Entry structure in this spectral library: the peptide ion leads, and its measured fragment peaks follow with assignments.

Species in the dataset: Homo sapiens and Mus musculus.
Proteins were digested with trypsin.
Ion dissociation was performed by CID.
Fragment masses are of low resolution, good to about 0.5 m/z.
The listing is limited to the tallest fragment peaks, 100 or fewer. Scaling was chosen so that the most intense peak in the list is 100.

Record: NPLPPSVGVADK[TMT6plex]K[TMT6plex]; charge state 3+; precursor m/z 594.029
195.01 3 b2-NH3
212.05 4 b2
220.29 1
266.10 2
307.17 2
308.15 6 b3-NH3
325.27 11 b3
376.28 2
452.86 7
485.96 27 y10 3+
486.62 2
523.79 10 y11 3+
538.37 3 y6 2+
556.01 2
572.49 1
578.28 1
582.53 3
584.89 1
587.91 1
679.79 5 y9 2+
680.54 1
727.68 1
728.54 100 y10 2+
785.03 3 y11 2+
ID confidence: 99%